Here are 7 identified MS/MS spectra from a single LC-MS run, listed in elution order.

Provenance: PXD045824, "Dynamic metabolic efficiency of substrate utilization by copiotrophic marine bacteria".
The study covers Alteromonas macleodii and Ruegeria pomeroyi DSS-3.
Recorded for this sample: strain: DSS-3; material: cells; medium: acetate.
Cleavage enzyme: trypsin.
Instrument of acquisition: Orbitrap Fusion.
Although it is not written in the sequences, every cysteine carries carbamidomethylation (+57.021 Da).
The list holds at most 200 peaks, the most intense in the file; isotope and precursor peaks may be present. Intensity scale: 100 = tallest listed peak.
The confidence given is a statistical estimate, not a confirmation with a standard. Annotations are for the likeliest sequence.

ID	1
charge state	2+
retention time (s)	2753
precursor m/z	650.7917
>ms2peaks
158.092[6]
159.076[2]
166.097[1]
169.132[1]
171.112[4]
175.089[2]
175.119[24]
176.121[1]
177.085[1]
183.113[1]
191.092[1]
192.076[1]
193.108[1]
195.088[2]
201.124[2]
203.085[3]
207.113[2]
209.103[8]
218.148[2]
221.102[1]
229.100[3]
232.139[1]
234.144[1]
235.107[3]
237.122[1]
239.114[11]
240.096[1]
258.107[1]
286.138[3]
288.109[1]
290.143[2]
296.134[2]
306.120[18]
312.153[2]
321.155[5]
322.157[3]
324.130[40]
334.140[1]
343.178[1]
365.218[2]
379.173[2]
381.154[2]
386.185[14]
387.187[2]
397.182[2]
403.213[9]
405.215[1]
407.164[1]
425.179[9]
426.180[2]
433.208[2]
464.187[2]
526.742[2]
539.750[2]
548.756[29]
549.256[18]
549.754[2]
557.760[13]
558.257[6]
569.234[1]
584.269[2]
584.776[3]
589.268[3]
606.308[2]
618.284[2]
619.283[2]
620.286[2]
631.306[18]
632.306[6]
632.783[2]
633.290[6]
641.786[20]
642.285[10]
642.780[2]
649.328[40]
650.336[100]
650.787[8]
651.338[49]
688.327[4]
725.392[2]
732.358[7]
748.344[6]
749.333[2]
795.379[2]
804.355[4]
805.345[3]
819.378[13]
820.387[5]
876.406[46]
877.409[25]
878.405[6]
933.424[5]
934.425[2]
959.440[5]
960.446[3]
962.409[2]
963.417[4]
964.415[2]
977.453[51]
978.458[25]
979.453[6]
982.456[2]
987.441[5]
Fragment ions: 175.119 = y1 +R, 403.213 = y3 +PM, 631.306 = y5 +PM, 732.358 = y6 +T, 819.378 = y7 +S, 876.406 = y8 +G, 977.453 = y9 +T, 557.760 = y10++ +H, 324.130 = b3 +DAH, 425.179 = b4 +T, 569.234 = b6 +GS, 158.092 = y1-NH3, 386.185 = y3-NH3, 959.440 = y9-H2O, 548.756 = y10-H2O++, 584.269 = y11-H2O++, 306.120 = b3-H2O, 407.164 = b4-H2O, 464.187 = b5-H2O, 159.076 = a2, 296.134 = a3, 397.182 = a4, 641.786 = prec-H2O++, 209.103 = int(AH), 221.102 = int(HT-H2O), 229.100 = int(PM), 239.114 = int(HT), 286.138 = int(STP), 176.121 = y1 13C, 387.187 = y3-NH3 13C, 426.180 = b4 13C, 549.256 = y10-H2O++ 13C, 549.754 = y10-H2O++ 13C2, 558.257 = y10++ 13C, 584.776 = y11-H2O++ 13C, 632.306 = y5 13C, 642.285 = prec-H2O++ 13C, 820.387 = y7 13C, 877.409 = y8 13C, 878.405 = y8 13C2, 960.446 = y9-H2O 13C, 978.458 = y9 13C, 979.453 = y9 13C2
Ranked matches: {"DAHTGSTPMPMR": "firm, 99%"}
Matched intensity: 60%
Bond coverage: 8 of 11
Source protein: Amidase, hydantoinase/carbamoylase family (SPO1781, Q5LSI7)
Protein positions: 228-239
Organism: Ruegeria pomeroyi

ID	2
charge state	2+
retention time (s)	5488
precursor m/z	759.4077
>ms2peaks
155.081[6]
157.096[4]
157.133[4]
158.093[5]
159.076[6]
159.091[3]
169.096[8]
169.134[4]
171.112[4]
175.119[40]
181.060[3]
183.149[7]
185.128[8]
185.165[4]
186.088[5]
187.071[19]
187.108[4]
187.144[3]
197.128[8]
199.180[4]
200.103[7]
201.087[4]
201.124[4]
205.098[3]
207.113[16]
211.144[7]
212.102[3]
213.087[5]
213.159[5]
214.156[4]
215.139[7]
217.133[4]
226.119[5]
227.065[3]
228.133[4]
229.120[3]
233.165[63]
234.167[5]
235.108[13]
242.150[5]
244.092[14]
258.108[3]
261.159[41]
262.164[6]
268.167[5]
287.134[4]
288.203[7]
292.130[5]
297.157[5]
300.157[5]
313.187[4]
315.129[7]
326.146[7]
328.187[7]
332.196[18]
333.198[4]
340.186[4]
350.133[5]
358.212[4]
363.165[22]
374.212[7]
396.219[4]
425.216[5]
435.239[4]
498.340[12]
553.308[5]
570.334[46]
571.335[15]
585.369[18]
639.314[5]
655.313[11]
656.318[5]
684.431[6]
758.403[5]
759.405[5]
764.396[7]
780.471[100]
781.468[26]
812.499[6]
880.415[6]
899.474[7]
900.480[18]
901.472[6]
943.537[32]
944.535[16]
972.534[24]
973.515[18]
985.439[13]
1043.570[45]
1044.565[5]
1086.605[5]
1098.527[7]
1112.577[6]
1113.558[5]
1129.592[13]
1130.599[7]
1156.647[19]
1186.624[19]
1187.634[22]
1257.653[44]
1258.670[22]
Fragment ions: 175.119 = y1 +R, 374.212 = y3 +AQ, 570.334 = y5 +PV, 780.471 = y7 +PI, 943.537 = y8 +Y, 1129.592 = y10 +GE, 1186.624 = y11 +G, 1257.653 = y12 +A, 261.159 = b2 +FL, 332.196 = b3 +A, 158.093 = y1-NH3, 553.308 = y5-NH3, 1112.577 = y10-NH3, 233.165 = a2, 759.405 = prec++, 157.133 = int(LA-CO), 159.076 = int(GE-CO), 169.134 = int(PV-CO), 171.112 = int(VA), 183.149 = int(PI-CO), 185.128 = int(LA), 186.088 = int(AGG), 187.071 = int(GE), 197.128 = int(PV), 200.103 = int(AQ), 211.144 = int(PI), 242.150 = int(LAG), 244.092 = int(GGE), 268.167 = int(PVA), 315.129 = int(AGGE), 350.133 = int(GEY), 234.167 = a2 13C, 262.164 = b2 13C, 333.198 = b3 13C, 571.335 = y5 13C, 781.468 = y7 13C, 944.535 = y8 13C, 1130.599 = y10 13C, 1187.634 = y11 13C
Ranked matches: {"FLAGGEYPIPVAQR": "firm, 99%"}
Matched intensity: 58%
Bond coverage: 8 of 13
Source protein: Bacterial type II/III secretion system protein (SPO3087, Q5LNW6)
Protein positions: 283-296
Organism: Ruegeria pomeroyi
Probable co-eluting peptide: AYQIACQVSPILR, charge 2, m/z 759.91; its peaks: 235.108 = b2, 288.203 = y2, 363.165 = b3, 498.340 = y4, 585.369 = y5, 812.499 = y7, 1043.570 = y9, 1156.647 = y10

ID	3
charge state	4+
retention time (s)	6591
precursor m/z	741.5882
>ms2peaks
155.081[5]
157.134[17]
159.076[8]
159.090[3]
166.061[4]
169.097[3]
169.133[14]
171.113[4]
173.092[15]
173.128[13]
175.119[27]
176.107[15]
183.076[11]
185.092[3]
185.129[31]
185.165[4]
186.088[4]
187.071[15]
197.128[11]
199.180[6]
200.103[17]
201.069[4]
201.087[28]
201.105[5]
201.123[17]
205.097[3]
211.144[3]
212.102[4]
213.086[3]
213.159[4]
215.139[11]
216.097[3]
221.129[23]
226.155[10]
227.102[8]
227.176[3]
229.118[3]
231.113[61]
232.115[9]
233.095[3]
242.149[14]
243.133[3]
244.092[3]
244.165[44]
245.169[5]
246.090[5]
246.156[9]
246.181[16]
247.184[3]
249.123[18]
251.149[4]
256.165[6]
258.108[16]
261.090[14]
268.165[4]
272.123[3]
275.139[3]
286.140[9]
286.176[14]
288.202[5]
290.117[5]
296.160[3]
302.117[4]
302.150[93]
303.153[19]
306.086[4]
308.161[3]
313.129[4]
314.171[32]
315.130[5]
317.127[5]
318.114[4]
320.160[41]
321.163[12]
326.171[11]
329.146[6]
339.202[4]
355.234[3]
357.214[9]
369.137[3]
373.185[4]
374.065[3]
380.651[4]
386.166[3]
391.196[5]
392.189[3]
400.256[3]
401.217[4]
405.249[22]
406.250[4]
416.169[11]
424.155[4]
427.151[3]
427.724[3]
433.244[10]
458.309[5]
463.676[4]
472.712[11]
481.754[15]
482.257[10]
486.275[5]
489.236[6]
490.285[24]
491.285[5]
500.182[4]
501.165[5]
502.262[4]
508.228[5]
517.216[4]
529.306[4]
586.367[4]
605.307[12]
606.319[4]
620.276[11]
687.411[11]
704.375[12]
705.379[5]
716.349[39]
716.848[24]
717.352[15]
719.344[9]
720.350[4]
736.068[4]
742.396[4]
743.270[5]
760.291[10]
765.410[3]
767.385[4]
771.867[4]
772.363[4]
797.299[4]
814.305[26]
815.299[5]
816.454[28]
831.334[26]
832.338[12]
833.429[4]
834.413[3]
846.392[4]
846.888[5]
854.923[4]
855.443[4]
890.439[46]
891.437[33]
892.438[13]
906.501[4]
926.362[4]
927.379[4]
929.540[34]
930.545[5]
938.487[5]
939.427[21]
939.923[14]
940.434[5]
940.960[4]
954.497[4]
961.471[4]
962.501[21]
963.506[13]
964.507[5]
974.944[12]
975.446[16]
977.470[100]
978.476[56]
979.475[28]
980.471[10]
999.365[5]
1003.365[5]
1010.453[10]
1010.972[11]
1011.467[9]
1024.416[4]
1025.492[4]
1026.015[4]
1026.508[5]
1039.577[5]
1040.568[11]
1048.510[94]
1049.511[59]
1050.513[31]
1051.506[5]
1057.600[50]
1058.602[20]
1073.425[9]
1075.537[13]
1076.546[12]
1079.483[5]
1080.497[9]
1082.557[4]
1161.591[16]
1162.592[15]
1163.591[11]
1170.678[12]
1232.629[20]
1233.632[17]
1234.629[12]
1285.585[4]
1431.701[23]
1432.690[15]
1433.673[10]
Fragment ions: 246.181 = y2 +VK, 938.487 = y8, 1075.537 = y9 +H, 1431.701 = y12 +PMQ, 716.349 = y12++, 846.392 = y14++ +ME, 939.427 = y16++ +GE, 974.944 = y17++ +A, 1010.453 = y18++ +A, 246.090 = b2 +MN, 317.127 = b3 +A, 760.291 = b7, 831.334 = b8 +A, 833.429 = y7-H2O, 834.413 = y7-NH3, 771.867 = y13-H2O++, 743.270 = b7-NH3, 814.305 = b8-NH3, 927.379 = b9-NH3, 247.184 = y2 13C, 716.848 = y12++ 13C, 717.352 = y12++ 13C2, 772.363 = y13-H2O++ 13C, 832.338 = b8 13C, 846.888 = y14++ 13C, 939.923 = y16++ 13C, 975.446 = y17++ 13C, 1076.546 = y9 13C
Ranked matches: {"MNAENAEAIAAGEMEPMQHSSEEFIVK": "good, 90%"}
Matched intensity: 14%
Bond coverage: 12 of 26
Source protein: 3-oxoacyl-[acyl-carrier-protein] synthase III (fabH-1, Q5LUY4)
Protein positions: 34-60
Organism: Ruegeria pomeroyi
Probable co-eluting peptide: FTALASGEVDMLAR, charge 2, m/z 740.88; its peaks: 175.119 = y1, 246.156 = y2, 249.123 = b2, 320.160 = b3, 433.244 = b4, 605.307 = y5, 704.375 = y6, 890.439 = y8, 977.470 = y9, 1048.510 = y10, 1161.591 = y11, 1232.629 = y12

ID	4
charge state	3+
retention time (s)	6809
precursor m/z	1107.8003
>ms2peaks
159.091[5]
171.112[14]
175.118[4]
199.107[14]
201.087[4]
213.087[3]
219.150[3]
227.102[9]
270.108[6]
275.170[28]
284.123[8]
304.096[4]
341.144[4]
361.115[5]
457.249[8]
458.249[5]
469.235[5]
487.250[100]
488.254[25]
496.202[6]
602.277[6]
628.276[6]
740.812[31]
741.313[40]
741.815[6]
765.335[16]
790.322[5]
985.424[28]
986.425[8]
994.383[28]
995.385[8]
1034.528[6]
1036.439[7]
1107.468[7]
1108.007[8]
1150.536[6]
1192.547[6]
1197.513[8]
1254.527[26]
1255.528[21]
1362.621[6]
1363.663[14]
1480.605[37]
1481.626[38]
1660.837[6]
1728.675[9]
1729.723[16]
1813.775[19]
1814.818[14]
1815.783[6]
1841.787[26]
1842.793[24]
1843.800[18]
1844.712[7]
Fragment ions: 275.170 = y3 +GAK, 487.250 = y5 +PD, 602.277 = y6 +D, 765.335 = y7 +Y, 985.424 = y9 +GY, 1197.513 = y11 +PD, 1254.527 = y12 +G, 1480.605 = y14 +PE, 740.812 = y14++, 171.112 = b2 +VA, 1728.675 = b15, 1841.787 = b16 +L, 469.235 = y5-H2O, 790.322 = b14-H2O++, 1813.775 = a16, 199.107 = int(PE-CO), 201.087 = int(AE), 213.087 = int(PD), 227.102 = int(PE), 270.108 = int(GPD), 284.123 = int(PEG), 304.096 = int(DGM), 341.144 = int(PDGA), 361.115 = int(AEC), 496.202 = int(PEGPD), 488.254 = y5 13C, 741.313 = y14++ 13C, 741.815 = y14++ 13C2, 986.425 = y9 13C, 1255.528 = y12 13C, 1842.793 = b16 13C, 1843.800 = b16 13C2
Ranked matches: {"VAECGFDVFERDDGMLPEGPDGYYDPDGAK": "good, 90%"}
Matched intensity: 73%
Bond coverage: 10 of 29
Source protein: Sulfatase family protein (SPO3593, Q5LMH0)
Protein positions: 122-151
Organism: Ruegeria pomeroyi

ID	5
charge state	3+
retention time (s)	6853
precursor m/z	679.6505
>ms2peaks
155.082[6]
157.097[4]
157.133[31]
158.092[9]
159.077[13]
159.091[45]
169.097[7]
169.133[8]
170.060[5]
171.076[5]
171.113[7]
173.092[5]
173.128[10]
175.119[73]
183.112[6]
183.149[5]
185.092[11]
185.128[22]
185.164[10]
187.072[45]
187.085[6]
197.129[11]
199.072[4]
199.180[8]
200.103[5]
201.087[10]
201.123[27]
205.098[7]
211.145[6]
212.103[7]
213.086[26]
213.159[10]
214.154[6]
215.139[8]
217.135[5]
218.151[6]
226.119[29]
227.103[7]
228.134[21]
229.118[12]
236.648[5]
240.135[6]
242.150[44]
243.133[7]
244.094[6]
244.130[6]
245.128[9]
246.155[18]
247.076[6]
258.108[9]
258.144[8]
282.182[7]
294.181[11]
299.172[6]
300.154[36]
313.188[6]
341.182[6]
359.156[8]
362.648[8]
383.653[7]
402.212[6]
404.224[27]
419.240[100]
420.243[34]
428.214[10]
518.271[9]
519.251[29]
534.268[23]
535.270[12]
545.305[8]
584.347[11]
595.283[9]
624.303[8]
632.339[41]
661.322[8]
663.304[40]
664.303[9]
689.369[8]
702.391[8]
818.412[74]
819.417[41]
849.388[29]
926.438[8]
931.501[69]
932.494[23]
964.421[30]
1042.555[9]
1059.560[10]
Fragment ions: 175.119 = y1 +R, 419.240 = y3 +PF, 534.268 = y4 +D, 663.304 = y5 +E, 849.388 = y6 +W, 964.421 = y7 +D, 244.130 = b2 +DK, 359.156 = b3 +D, 158.092 = y1-NH3, 402.212 = y3-NH3, 226.119 = b2-H2O, 227.103 = b2-NH3, 171.076 = b3-H2O++, 228.134 = int(LGG), 341.182 = int(DKP), 159.091 = imm. W, 420.243 = y3 13C, 535.270 = y4 13C, 664.303 = y5 13C
Ranked matches: {"DKDKPDLGGFDWEDPFR": "firm, 99%"}
Matched intensity: 34%
Bond coverage: 8 of 16
Source protein: glutaryl-CoA dehydrogenase (ETF) (gcdH, Q5LS15)
Protein positions: 11-27
Organism: Ruegeria pomeroyi

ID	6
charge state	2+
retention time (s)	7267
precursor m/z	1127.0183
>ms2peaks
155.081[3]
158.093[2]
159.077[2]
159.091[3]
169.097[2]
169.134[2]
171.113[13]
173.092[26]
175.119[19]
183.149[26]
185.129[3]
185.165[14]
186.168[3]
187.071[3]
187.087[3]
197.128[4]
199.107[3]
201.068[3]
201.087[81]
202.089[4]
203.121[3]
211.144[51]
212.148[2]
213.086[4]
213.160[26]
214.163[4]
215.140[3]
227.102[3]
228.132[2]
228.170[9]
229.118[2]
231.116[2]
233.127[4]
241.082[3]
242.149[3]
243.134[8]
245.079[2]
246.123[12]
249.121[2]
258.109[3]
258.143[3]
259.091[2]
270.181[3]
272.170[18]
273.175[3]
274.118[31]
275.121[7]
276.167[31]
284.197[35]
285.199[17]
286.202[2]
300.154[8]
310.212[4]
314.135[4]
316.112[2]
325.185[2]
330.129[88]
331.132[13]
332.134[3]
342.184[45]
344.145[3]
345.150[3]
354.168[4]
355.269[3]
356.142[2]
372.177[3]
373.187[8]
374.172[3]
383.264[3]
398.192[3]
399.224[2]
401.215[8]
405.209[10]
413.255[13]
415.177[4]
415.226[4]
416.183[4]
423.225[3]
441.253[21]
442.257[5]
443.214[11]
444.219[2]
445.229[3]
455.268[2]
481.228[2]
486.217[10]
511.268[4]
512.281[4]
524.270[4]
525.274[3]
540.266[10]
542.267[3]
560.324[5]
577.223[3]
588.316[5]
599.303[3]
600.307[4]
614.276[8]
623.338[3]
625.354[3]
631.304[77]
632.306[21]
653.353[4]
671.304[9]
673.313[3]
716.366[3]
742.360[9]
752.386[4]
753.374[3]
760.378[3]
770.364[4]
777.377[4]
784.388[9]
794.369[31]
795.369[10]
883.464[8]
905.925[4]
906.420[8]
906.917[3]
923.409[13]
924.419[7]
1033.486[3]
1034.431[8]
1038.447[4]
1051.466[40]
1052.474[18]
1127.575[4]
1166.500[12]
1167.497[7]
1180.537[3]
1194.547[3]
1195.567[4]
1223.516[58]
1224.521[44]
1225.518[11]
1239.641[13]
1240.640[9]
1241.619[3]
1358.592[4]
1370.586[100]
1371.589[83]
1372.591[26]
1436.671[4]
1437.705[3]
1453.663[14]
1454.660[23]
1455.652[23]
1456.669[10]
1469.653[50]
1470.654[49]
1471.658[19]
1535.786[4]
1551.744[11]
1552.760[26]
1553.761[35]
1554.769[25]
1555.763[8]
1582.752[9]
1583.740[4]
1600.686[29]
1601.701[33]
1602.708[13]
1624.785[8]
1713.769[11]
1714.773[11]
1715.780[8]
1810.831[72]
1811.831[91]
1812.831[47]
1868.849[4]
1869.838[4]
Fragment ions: 175.119 = y1 +R, 276.167 = y2 +T, 405.209 = y3 +E, 631.304 = y5 +PE, 794.369 = y6 +Y, 923.409 = y7 +E, 1051.466 = y8 +Q, 1166.500 = y9 +D, 1223.516 = y10 +G, 1370.586 = y11 +F, 1469.653 = y12 +V, 1600.686 = y13 +M, 1713.769 = y14 +L, 1810.831 = y15 +P, 905.925 = y15++, 201.087 = b2 +AE, 330.129 = b3 +E, 443.214 = b4 +L, 540.266 = b5 +P, 653.353 = b6 +L, 784.388 = b7 +M, 883.464 = b8 +V, 158.093 = y1-NH3, 614.276 = y5-NH3, 173.092 = a2, 625.354 = a6, 183.149 = int(LP-CO), 199.107 = int(PE-CO), 203.121 = int(MV-CO), 211.144 = int(LP), 215.140 = int(EL-CO), 227.102 = int(PE), 231.116 = int(MV), 241.082 = int(EE-H2O), 243.134 = int(EL), 258.109 = int(QE), 259.091 = int(EE), 342.184 = int(PLM), 354.168 = int(EEL-H2O), 356.142 = int(PEE), 372.177 = int(EEL), 441.253 = int(PLMV), 455.268 = int(LPLM), 202.089 = b2 13C, 212.148 = int(LP) 13C, 331.132 = b3 13C, 332.134 = b3 13C2, 442.257 = int(PLMV) 13C, 444.219 = b4 13C, 632.306 = y5 13C, 795.369 = y6 13C, 906.420 = y15++ 13C, 906.917 = y15++ 13C2, 924.419 = y7 13C, 1052.474 = y8 13C, 1167.497 = y9 13C, 1224.521 = y10 13C, 1225.518 = y10 13C2, 1371.589 = y11 13C, 1372.591 = y11 13C2, 1470.654 = y12 13C, 1471.658 = y12 13C2, 1601.701 = y13 13C, 1602.708 = y13 13C2, 1714.773 = y14 13C, 1715.780 = y14 13C2, 1811.831 = y15 13C, 1812.831 = y15 13C2
Ranked matches: {"AEELPLMVFGDQEYPEETR": "firm, 99%"}
Matched intensity: 68%
Bond coverage: 16 of 18
Source protein: Aspartate--tRNA(Asp/Asn) ligase (aspS, Q5LUX6)
Protein positions: 107-125
Organism: Ruegeria pomeroyi

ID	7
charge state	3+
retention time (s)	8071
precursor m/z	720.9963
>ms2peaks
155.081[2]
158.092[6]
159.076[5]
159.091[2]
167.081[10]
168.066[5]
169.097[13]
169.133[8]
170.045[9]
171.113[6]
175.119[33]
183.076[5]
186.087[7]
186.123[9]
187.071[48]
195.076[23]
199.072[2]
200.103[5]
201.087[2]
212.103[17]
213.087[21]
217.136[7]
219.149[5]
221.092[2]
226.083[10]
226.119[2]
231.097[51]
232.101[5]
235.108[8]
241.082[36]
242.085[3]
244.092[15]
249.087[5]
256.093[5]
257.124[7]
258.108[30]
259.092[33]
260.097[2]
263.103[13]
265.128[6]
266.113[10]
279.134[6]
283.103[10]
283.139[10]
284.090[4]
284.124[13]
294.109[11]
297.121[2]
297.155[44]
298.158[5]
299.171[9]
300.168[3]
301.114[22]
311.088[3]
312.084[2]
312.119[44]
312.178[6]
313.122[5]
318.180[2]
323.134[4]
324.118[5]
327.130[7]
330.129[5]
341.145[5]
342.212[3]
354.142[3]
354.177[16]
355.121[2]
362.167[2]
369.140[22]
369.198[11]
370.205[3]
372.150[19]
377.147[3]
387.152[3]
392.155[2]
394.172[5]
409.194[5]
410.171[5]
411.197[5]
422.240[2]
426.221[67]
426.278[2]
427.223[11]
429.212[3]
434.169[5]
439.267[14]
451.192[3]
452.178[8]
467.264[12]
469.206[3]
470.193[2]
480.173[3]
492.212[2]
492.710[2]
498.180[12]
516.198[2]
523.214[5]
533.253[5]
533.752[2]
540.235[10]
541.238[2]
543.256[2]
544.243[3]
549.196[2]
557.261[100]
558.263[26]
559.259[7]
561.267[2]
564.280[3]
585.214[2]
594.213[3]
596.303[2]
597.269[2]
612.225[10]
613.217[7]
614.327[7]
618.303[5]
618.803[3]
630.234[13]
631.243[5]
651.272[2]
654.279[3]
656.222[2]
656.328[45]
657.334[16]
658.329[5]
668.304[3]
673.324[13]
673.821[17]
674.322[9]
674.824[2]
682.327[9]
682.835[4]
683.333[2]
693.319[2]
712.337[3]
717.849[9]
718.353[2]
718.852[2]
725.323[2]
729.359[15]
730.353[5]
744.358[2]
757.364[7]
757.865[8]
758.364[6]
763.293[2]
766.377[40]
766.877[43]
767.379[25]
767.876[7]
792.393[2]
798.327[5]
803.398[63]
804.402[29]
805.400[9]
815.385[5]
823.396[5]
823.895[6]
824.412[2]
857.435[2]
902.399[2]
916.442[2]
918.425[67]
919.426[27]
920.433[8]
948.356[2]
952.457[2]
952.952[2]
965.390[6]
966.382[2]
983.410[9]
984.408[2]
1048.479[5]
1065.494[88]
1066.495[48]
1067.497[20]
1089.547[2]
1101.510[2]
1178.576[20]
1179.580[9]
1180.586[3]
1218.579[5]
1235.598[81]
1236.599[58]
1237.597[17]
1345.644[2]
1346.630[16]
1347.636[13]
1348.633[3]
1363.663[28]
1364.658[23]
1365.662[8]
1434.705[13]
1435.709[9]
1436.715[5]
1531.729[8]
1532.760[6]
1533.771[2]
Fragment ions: 175.119 = y1 +R, 312.178 = y2 +H, 369.198 = y3 +G, 426.221 = y4 +G, 557.261 = y5 +M, 279.134 = y5++, 656.328 = y6 +V, 803.398 = y7 +F, 918.425 = y8 +D, 1065.494 = y9 +F, 533.253 = y9++, 1178.576 = y10 +L, 1235.598 = y11 +G, 618.303 = y11++, 1363.663 = y12 +Q, 682.327 = y12++, 1434.705 = y13 +A, 717.849 = y13++, 766.377 = y14++ +P, 823.396 = y15++ +N, 259.092 = b2 +EE, 330.129 = b3 +A, 387.152 = b4 +G, 516.198 = b5 +E, 630.234 = b6 +N, 798.327 = b8 +PA, 983.410 = b10 +QG, 158.092 = y1-NH3, 409.194 = y4-NH3, 540.235 = y5-NH3, 1218.579 = y11-NH3, 1345.644 = y12-H2O, 1346.630 = y12-NH3, 673.324 = y12-H2O++, 673.821 = y12-NH3++, 757.364 = y14-H2O++, 757.865 = y14-NH3++, 241.082 = b2-H2O, 312.119 = b3-H2O, 369.140 = b4-H2O, 498.180 = b5-H2O, 612.225 = b6-H2O, 965.390 = b10-H2O, 231.097 = a2, 159.076 = int(GE-CO), 169.097 = int(PA), 171.113 = int(GL), 183.076 = int(EA-H2O), 186.087 = int(QG), 187.071 = int(GE), 200.103 = int(AQ), 201.087 = int(EA), 212.103 = int(NP), 226.083 = int(EN-H2O), 235.108 = int(FD-CO), 244.092 = int(EN), 257.124 = int(AQG), 258.108 = int(EAG), 263.103 = int(FD), 283.103 = int(GEN-H2O), 283.139 = int(NPA), 297.155 = int(PAQ), 299.171 = int(QGL), 301.114 = int(GEN), 318.180 = int(GLF), 323.134 = int(ENP-H2O), 341.145 = int(ENP), 354.177 = int(PAQG), 372.150 = int(AGEN), 410.171 = int(FDF), 411.197 = int(NPAQ), 467.264 = int(PAQGL), 614.327 = int(PAQGLF), 232.101 = a2 13C, 242.085 = b2-H2O 13C, 260.097 = b2 13C, 298.158 = int(PAQ) 13C, 313.122 = b3-H2O 13C, 370.205 = y3 13C, 427.223 = y4 13C, 533.752 = y9++ 13C, 541.238 = y5-NH3 13C, 558.263 = y5 13C, 618.803 = y11++ 13C, 631.243 = b6 13C, 657.334 = y6 13C, 674.322 = y12-NH3++ 13C, 674.824 = y12-NH3++ 13C2, 682.835 = y12++ 13C, 683.333 = y12++ 13C2, 718.353 = y13++ 13C, 718.852 = y13++ 13C2, 758.364 = y14-NH3++ 13C, 766.877 = y14++ 13C, 767.379 = y14++ 13C2, 767.876 = y14++ 13C3, 804.402 = y7 13C, 805.400 = y7 13C2, 823.895 = y15++ 13C, 919.426 = y8 13C, 920.433 = y8 13C2, 984.408 = b10 13C, 1066.495 = y9 13C, 1067.497 = y9 13C2, 1179.580 = y10 13C, 1180.586 = y10 13C2, 1236.599 = y11 13C, 1237.597 = y11 13C2, 1347.636 = y12-NH3 13C, 1348.633 = y12-NH3 13C2, 1364.658 = y12 13C, 1365.662 = y12 13C2, 1435.709 = y13 13C, 1436.715 = y13 13C2
Ranked matches: {"EEAGENPAQGLFDFVMGGHR": "firm, 99%"}
Matched intensity: 83%
Bond coverage: 18 of 19
Source protein: Fatty oxidation complex, alpha subunit (fabJ-1, Q5LPC8)
Protein positions: 75-94
Organism: Ruegeria pomeroyi